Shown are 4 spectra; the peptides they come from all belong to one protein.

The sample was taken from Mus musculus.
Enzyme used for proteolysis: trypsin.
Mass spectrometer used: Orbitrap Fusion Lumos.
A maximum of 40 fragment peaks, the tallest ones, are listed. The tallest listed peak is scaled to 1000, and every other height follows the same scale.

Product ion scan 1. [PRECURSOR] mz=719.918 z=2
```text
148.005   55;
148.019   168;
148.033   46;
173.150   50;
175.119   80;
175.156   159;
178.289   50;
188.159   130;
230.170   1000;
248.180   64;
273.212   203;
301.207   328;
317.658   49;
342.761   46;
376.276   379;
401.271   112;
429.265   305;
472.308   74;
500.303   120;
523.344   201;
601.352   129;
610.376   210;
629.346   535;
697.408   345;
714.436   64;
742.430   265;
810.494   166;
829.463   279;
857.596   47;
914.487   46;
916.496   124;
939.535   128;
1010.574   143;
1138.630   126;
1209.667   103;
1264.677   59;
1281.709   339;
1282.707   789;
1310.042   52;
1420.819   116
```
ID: (tmt)-AQAELSSFK(tmt) (99%)
Explained peaks:
230.170	tag ion
273.212	a1
301.207	b1
376.276	y1
401.271	a2
429.265	b2
472.308	a3
500.303	b3
523.344	y2
601.352	a4
610.376	y3
629.346	b4
697.408	y4
714.436	a5
742.430	b5
810.494	y5
829.463	b6
916.496	b7
939.535	y6
1010.574	y7
1138.630	y8

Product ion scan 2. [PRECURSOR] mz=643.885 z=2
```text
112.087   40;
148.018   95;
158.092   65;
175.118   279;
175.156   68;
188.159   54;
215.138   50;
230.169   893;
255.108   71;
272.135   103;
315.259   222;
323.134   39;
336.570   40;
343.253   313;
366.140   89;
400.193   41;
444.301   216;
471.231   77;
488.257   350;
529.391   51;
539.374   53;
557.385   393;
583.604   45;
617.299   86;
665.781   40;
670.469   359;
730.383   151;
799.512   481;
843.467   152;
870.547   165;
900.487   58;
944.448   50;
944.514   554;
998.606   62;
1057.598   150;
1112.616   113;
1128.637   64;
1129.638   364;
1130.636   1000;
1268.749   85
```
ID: (tmt)-ITLLEAQNR (99%)
Explained peaks:
112.087	immonium R-NH3
158.092	y1-NH3
175.118	y1
215.138	internal-TL
230.169	tag ion
272.135	y2-NH3
315.259	a1
343.253	b1
400.193	y3-NH3
444.301	b2
471.231	y4-NH3
488.257	y4
529.391	a3
539.374	b3-H2O
557.385	b3
617.299	y5
670.469	b4
730.383	y6
799.512	b5
843.467	y7
870.547	b6
944.514	y8
998.606	b7

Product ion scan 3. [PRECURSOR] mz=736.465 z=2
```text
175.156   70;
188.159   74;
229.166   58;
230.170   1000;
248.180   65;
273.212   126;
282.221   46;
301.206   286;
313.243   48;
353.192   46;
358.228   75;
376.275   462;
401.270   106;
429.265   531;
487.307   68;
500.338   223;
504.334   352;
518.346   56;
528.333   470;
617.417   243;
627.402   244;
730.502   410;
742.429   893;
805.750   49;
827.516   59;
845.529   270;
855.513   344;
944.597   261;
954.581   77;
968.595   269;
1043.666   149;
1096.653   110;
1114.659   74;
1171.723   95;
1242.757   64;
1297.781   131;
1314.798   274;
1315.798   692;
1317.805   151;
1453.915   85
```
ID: (tmt)-AQVVDLLQK(tmt) (99%)
Explained peaks:
230.170	tag ion
273.212	a1
301.206	b1
376.275	y1
401.270	a2
429.265	b2
487.307	y2-NH3
500.338	a3
504.334	y2
528.333	b3
617.417	y3
627.402	b4
730.502	y4
742.429	b5
827.516	y5-H2O
845.529	y5
855.513	b6
944.597	y6
968.595	b7
1043.666	y7
1096.653	b8
1171.723	y8

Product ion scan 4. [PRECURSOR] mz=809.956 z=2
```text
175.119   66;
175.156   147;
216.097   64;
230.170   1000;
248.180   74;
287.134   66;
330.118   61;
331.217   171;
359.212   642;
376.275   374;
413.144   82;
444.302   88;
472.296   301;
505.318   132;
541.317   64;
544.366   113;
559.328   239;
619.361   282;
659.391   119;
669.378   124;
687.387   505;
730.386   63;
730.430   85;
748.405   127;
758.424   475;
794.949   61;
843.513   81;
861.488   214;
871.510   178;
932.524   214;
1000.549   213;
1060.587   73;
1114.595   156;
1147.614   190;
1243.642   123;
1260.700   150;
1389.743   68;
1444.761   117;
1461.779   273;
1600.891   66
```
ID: (tmt)-ELSQALENEK(tmt) (99%)
Explained peaks:
216.097	internal-SQ
230.170	tag ion
287.134	internal-SQA
331.217	a1
359.212	b1
376.275	y1
444.302	a2
472.296	b2
505.318	y2
541.317	b3-H2O
559.328	b3
619.361	y3
659.391	a4
669.378	b4-H2O
687.387	b4
730.386	y4-H2O
730.430	a5
748.405	y4
758.424	b5
843.513	a6
861.488	y5
871.510	b6
932.524	y6
1000.549	b7
1060.587	y7
1114.595	b8
1147.614	y8
1243.642	b9
1260.700	y9

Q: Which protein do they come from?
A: Golgb1 protein (Golgb1, B2RWW2).